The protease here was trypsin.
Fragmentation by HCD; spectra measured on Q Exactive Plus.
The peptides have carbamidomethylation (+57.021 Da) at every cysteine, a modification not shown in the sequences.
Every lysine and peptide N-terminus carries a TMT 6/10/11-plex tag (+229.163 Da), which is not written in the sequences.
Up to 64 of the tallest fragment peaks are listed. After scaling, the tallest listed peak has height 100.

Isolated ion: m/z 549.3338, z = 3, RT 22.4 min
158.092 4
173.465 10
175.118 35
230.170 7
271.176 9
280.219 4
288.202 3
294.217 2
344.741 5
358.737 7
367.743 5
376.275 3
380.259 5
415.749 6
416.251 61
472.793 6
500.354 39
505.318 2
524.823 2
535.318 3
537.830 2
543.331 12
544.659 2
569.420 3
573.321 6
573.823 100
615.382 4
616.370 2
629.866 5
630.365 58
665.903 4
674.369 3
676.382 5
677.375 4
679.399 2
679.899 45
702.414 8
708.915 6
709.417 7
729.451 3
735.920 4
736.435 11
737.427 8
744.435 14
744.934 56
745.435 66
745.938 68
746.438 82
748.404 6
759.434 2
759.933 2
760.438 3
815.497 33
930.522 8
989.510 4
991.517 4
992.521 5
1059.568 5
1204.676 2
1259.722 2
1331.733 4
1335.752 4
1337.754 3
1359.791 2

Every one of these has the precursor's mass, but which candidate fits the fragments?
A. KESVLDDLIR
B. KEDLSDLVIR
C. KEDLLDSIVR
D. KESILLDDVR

Candidate B.

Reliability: secure
Peak labels:
158.09  y1-NH3
175.12  y1
230.17  intact tag
271.18  y2-NH3
288.20  y2
294.22  b1++
358.74  b2++
416.25  b3++
472.79  b4++
500.35  y4
543.33  p-H2O+++
573.82  b6++
615.38  y5
630.37  b7++
679.90  b8++
702.41  y6
736.44  b9++
815.50  y7
930.52  y8
1059.57  y9
1259.72  b7